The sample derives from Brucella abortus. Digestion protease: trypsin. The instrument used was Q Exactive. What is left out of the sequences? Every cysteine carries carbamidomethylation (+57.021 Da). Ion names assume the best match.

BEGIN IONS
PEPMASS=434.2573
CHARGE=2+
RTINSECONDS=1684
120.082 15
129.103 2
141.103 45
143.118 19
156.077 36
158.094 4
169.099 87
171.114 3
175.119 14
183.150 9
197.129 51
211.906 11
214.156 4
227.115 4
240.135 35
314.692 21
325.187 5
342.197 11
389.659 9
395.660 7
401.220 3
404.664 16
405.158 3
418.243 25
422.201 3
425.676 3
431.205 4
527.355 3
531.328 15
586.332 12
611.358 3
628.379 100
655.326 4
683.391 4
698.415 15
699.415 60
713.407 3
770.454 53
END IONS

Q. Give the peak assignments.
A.
mz,ion
141.103,a2+
158.094,y1-NH3+
169.099,b2+
175.119,y1+
240.135,b3+
314.692,y6++
401.220,y4-NH3+
418.243,y4+
531.328,y5+
611.358,y6-NH3+
628.379,y6+
699.415,y7+
770.454,y8+

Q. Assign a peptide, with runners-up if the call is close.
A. PAAPLSVGR - almost certain, 99%

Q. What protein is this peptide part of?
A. DNA-binding transcriptional regulator NtrC (BruAb2_0082, Q57A01), residues 403 to 411.

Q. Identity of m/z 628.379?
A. The peak at m/z 628.379 is the ion y6+, which here means the last 6 residues (PLSVGR), charge 1+.